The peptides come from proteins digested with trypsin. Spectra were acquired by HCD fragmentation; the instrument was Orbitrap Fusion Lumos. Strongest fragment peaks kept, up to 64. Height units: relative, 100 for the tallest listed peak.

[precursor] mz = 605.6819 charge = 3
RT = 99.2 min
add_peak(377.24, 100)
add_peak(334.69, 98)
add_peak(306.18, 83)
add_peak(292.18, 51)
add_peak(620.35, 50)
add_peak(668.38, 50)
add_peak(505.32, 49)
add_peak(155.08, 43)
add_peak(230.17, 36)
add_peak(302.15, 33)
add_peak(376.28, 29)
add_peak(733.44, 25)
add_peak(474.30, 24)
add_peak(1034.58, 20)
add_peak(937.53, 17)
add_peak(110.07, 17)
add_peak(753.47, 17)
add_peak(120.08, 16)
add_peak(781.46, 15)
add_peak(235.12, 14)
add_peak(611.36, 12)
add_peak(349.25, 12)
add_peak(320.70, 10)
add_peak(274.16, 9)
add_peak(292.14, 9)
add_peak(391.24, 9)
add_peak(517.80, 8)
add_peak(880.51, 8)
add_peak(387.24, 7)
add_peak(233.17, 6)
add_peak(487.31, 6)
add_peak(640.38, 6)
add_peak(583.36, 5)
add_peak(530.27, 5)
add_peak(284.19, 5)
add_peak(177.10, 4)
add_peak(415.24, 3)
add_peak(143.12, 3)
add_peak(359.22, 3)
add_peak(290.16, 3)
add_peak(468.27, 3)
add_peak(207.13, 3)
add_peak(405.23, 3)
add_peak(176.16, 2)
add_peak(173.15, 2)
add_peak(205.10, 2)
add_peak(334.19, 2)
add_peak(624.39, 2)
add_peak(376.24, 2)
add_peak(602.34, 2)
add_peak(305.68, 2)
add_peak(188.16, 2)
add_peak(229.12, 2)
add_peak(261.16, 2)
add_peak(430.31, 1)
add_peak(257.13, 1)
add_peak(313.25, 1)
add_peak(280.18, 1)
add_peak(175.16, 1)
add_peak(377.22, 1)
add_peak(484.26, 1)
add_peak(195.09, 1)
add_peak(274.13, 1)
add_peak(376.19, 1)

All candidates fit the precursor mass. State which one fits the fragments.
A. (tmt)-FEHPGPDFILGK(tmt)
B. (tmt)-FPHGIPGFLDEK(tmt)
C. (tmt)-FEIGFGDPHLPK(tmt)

B

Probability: 99%
Peak labels:
y1 376.28
y2 505.32
y3 620.35
y4 733.44
y5 880.51
y6 937.53
y7 1034.58
y7^2 517.80
b1 377.24
b2 474.30
b3 611.36
b3^2 306.18
b4 668.38
b4^2 334.69
b5 781.46
b5^2 391.24
b7^2 468.27
y2-H2O 487.31
y3-H2O 602.34
a1 349.25
a3 583.36
a4 640.38
a5 753.47
int PG 155.08
int GF-CO 177.10
int HG 195.09
int GF 205.10
int PH-CO 207.13
int LD 229.12
int FL-CO 233.17
int PH 235.12
int FL 261.16
int PHG 292.14
int PGF 302.15
int FLD 376.19
int PHGI 405.23
int IPGF 415.24
int PGFLD 530.27
imm(H) 110.07
imm(F) 120.08
intact tag 230.17